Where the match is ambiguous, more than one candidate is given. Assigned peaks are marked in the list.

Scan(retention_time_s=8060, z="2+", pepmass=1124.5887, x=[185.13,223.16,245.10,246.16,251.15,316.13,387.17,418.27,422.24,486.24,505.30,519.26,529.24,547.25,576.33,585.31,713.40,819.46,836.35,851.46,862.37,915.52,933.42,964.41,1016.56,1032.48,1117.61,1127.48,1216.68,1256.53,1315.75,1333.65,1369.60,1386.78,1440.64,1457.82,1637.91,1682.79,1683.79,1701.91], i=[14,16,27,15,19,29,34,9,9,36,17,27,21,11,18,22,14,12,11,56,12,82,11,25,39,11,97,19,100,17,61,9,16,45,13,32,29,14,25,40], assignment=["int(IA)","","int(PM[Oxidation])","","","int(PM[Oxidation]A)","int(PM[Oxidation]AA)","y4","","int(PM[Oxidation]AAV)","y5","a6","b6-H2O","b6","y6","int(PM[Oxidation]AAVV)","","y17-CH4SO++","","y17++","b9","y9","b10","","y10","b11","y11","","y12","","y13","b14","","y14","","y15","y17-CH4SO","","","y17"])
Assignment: GIGN[Deamidated]GFPM[Oxidation]AAVVTTPEIASSLAK, 75%; else GIGN[Deamidated]GFP[Oxidation]MAAVVTTPEIASSLAK, 5%
The peaks do not settle the modification site.
Organism: Rattus norvegicus
Precursor neutral mass: 2247.163 Da

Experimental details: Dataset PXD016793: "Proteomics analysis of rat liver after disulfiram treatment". Organism of origin: Rattus norvegicus. Sample details: strain: Sprague-Dawley; material: liver; treatment: none (standard diet alone); dose: 0 mg/kg body weight; medium: standard diet; time: 12 weeks. enzyme=trypsin. Acquired on Q Exactive with HCD.